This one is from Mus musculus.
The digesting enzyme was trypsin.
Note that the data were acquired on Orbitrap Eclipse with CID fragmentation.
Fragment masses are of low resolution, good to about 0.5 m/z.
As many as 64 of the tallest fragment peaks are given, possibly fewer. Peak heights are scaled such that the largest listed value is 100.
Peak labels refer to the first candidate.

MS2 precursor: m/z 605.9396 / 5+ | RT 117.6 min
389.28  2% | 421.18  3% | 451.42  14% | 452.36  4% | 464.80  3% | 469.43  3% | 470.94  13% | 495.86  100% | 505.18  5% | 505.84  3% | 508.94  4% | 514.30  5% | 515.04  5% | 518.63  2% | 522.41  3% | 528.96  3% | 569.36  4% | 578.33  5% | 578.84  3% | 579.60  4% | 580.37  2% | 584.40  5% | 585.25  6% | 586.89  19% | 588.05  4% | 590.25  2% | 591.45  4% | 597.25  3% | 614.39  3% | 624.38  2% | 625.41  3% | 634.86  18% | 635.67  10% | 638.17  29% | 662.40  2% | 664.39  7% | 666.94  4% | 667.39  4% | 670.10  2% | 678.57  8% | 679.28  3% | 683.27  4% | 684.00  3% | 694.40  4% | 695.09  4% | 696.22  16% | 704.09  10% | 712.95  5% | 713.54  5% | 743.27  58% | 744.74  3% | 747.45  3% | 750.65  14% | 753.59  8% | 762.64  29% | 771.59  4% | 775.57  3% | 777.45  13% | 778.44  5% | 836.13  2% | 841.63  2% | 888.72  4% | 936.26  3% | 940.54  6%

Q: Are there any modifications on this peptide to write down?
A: Yes. What should be reported: a TMTpro tag on the N-terminus and a TMTpro tag on K22.

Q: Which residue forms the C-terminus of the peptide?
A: It is lysine (K).

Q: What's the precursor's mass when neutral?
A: The calculation (m/z − 1.00728) × 5 returns 3024.662 Da.

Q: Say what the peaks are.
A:
451.42,y1 +K[+304.2071]
522.41,y2 +A
638.17,y9(2+)
743.27,y11(2+) +PI
495.86,y11(3+)
586.89,y14(3+) +SSV
696.22,y17(3+) +SQI
750.65,y18(3+) +Y
664.39,b3 +[+304.2071]-MLD
777.45,b4 +L
634.86,b8(2+)
762.64,b11-H2O(2+)
470.94,y6(2+) or b5(2+)
452.36,y1 iso1
778.44,b4 iso1

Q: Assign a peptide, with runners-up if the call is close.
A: [+304.2071]-MLDLYSQISSVPIGYNHPALAK[+304.2071]
P(correct): 0.99